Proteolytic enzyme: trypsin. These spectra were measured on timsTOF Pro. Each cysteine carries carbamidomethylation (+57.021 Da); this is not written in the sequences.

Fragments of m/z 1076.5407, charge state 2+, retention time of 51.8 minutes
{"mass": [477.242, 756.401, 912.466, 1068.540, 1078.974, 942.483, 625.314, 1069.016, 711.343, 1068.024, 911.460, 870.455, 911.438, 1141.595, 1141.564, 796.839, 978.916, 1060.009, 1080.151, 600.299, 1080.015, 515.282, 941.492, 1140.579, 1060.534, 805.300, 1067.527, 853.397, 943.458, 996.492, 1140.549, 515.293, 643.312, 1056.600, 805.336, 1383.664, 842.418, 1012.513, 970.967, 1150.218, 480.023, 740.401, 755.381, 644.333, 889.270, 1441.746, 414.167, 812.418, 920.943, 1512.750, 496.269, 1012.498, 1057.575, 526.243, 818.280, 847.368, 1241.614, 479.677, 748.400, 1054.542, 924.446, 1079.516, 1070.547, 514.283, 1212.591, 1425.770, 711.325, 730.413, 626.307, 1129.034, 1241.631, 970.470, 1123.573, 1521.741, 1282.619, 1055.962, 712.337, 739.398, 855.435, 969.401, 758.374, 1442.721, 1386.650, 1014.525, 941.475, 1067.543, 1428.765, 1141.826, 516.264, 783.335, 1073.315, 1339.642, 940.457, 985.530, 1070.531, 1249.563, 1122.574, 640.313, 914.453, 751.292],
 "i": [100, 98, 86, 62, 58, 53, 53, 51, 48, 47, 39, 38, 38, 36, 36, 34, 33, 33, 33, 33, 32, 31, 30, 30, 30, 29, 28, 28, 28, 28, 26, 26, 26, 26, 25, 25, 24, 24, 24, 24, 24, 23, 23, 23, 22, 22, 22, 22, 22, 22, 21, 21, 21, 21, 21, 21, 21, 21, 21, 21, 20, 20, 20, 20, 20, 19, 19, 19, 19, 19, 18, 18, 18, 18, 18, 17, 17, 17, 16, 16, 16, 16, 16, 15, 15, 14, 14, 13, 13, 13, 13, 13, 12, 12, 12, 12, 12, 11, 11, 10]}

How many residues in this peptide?
The peptide is 20 residues long.

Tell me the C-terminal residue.
That is lysine (K).

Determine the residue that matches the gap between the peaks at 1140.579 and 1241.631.
Spacing 101.052 -> threonine (T), residue mass 101.048.

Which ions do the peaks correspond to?
477.242: y4; 640.313: y5; 711.343: y6; 911.460: y8; 1140.549: y10; 1282.619: y12; 755.381: y14 2+; 970.470: y18 2+; 514.283: b5; 756.401: b7; 870.455: b8; 941.492: b9; 1012.513: b10; 1140.579: b11; 1241.631: b12; 1441.746: b14; 1512.750: b15; 911.438: y17-NH3 2+; 496.269: b5-H2O; 625.314: b6-H2O; 924.446: b9-NH3; 1122.574: b11-H2O; 1123.573: b11-NH3; 1067.543: precursor-H2O 2+; 1068.024: precursor-NH3 2+; 970.967: y18 2+ isotope

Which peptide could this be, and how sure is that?
VLTAEELNAAQTSIAYGCIK [very strong]